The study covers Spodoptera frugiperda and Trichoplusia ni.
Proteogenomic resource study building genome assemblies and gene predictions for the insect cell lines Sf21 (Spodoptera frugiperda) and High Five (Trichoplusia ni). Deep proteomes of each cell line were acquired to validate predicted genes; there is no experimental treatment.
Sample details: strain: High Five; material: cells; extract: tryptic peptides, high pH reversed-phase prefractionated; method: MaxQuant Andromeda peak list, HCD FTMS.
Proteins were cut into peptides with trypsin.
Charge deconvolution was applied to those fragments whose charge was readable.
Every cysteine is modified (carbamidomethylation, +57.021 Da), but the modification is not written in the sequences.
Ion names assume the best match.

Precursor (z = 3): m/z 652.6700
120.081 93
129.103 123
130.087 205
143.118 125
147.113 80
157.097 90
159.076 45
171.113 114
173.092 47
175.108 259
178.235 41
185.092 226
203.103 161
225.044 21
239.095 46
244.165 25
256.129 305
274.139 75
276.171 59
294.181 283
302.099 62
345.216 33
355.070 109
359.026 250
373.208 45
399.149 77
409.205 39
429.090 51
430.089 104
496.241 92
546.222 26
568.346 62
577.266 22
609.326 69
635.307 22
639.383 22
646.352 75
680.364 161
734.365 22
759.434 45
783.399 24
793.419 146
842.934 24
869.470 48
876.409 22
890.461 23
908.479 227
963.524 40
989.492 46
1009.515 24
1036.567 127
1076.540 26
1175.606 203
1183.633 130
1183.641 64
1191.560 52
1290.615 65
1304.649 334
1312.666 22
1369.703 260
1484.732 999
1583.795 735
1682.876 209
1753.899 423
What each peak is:
ion	m/z
y1 +K	147.113
y2 +F	294.181
y3 +D	409.205
y4 +S	496.241
y5 +L	609.326
y6 +A	680.364
y8 +DI	908.479
y9 +K	1036.567
y10 +F	1183.633
y11 +E	1312.666
y12 +G	1369.703
y13 +N(+0.98)	1484.732
y14 +V	1583.795
y15 +V	1682.876
y16 +A	1753.899
b2 +TT	203.103
b3 +A	274.139
b4 +V	373.208
y1-H2O	129.103
y1-NH3	130.087
y2-H2O	276.171
y8-H2O	890.461
y13-NH3++	734.365
y14-H2O++	783.399
b2-H2O	185.092
b3-H2O	256.129
a2	175.108
a4	345.216
internal-AV-CO	143.118
internal-AV	171.113
internal-TA	173.092
internal-N(+0.98)GE	302.099
Imm-F	120.081
Sequence: TTAVVN(+0.98)GEFKDIALSDFK 99%
Elemental formula: C88H138N20O30; Calculated mass: 1954.9888 Da; Bonds covered: 15 of 17; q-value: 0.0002; Protein's organism: Trichoplusia ni; Residues the ladder does not order: D11-I12